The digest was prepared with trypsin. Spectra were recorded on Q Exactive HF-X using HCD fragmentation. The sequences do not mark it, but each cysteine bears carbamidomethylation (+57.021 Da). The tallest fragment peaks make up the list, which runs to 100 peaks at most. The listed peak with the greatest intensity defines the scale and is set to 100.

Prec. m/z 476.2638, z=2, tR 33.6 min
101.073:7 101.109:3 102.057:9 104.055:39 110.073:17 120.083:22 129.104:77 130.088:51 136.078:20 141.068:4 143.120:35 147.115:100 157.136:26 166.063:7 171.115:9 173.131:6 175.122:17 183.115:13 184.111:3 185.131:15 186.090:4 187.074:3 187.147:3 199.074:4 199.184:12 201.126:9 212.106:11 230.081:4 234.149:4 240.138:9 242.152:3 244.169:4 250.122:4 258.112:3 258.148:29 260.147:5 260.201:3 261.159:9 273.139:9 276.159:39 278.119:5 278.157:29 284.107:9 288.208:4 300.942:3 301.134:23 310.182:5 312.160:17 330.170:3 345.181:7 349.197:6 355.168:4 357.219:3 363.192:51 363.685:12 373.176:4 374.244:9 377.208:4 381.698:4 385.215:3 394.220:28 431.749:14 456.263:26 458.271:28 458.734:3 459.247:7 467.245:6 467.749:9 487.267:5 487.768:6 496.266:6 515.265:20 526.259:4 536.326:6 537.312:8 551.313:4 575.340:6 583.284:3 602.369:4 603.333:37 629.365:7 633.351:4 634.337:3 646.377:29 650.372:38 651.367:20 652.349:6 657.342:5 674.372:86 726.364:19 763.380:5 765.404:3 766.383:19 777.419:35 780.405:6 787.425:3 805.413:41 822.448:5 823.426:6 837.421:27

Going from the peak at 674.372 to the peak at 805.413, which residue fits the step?
The two peaks differ by 131.041; this matches methionine (M), residue mass 131.040.

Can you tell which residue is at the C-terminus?
It is lysine (K).

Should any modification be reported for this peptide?
None to report.

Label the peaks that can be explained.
{"147.12": "y1+", "674.37": "b6+", "129.10": "y1-H2O+", "130.09": "y1-NH3+", "805.41": "b7+", "104.06": "M immonium", "603.33": "b5+", "777.42": "a7+", "646.38": "a6+", "278.16": "y2+", "456.26": "b4+", "120.08": "F immonium", "467.75": "parent-NH3++", "102.06": "E immonium", "496.27": "y4+", "575.34": "a5+", "349.20": "y3+", "657.34": "b6-NH3+", "260.15": "y2-H2O+", "101.11": "K immonium"}

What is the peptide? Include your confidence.
RAVEFAMK
Assignment confidence: probable
Could also be: none

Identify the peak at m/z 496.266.
Ion y4+ is the peak at m/z 496.266: the last 4 residues (FAMK), charge 1+.